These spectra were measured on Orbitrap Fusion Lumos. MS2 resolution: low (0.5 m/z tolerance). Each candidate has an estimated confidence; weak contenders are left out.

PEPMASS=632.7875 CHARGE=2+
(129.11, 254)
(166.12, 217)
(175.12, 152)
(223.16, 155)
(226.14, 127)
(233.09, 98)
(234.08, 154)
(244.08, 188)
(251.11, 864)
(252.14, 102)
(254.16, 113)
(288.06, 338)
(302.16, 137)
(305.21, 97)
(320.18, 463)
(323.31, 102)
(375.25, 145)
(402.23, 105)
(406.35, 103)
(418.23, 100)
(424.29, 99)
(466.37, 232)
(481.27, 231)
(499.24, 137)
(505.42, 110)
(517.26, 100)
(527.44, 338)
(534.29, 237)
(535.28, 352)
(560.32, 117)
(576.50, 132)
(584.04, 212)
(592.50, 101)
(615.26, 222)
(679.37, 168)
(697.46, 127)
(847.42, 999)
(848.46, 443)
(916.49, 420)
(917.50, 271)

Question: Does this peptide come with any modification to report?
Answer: Yes, it bears phosphorylation on S3.

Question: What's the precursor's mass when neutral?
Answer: By the relation M = (m/z − 1.00728) × 2, M is 1263.560 Da.

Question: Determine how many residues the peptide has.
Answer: It has 12 residues.

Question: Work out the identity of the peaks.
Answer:
- 175.12: y1 +R
- 505.42: y5
- 592.50: y6 +S
- 679.37: y7 +S
- 847.42: y9 +PA
- 424.29: y9++
- 576.50: y11++ +HS(+79.97)
- 251.11: b2 +LH
- 418.23: b3 +S(+79.97)
- 916.49: y10-H3PO4
- 527.44: y11-H3PO4++
- 233.09: b2-H2O
- 320.18: b3-H3PO4
- 288.06: b6-H3PO4++
- 223.16: a2
- 584.04: precursor-H3PO4++
- 848.46: y9 isotope
- 917.50: y10-H3PO4 isotope

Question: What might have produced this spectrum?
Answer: LHS(+79.97)PASSASTAR - 0.99

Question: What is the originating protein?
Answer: TBC1 domain family member 8B (Tbc1d8b, A3KGB4), residues 1032 to 1043.

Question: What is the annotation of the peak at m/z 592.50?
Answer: m/z: 592.50 | Ion: y6 | Description: the last 6 residues (SASTAR), charge 1+

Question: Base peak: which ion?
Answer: What appears at m/z 847.42 is y9, namely the last 9 residues (PASSASTAR), charge 1+.

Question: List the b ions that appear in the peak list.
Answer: b2 and b3.